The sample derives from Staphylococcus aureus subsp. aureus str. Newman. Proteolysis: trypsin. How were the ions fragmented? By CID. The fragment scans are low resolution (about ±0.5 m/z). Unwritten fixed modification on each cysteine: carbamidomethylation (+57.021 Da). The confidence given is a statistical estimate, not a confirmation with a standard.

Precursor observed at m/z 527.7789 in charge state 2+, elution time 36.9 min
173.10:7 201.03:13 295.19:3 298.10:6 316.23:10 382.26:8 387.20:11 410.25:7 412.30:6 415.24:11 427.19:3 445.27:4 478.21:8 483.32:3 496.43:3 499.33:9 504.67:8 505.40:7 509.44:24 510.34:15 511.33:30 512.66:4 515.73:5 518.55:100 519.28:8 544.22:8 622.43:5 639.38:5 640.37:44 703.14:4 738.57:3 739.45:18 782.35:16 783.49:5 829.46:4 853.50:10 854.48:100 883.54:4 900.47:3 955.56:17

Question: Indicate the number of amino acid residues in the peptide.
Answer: 10 residues long.

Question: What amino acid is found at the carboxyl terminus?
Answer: Lysine, written K.

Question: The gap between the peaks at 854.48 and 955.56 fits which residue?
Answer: The observed gap, 101.08, agrees with the residue mass of threonine (T), 101.05.

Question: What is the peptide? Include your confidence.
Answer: VTDVEGEVAK[Label:13C(6)15N(2)]
How sure: 99%
Other candidates: none close

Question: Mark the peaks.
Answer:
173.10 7 a2
201.03 13 b2
295.19 3 none
298.10 6 b3-H2O
316.23 10 b3
382.26 8 none
387.20 11 a4
410.25 7 none
412.30 6 none
415.24 11 b4
427.19 3 none
445.27 4 none
478.21 8 y9++
483.32 3 none
496.43 3 none
499.33 9 none
504.67 8 none
505.40 7 none
509.44 24 none
510.34 15 none
511.33 30 y5
512.66 4 none
515.73 5 none
518.55 100 precursor-H2O++
519.28 8 none
544.22 8 b5
622.43 5 y6-H2O
639.38 5 none
640.37 44 y6
703.14 4 none
738.57 3 none
739.45 18 y7
782.35 16 none
783.49 5 none
829.46 4 b8
853.50 10 none
854.48 100 y8
883.54 4 none
900.47 3 b9
955.56 17 y9

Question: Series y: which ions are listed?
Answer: y5, y6, y7, y8 and y9.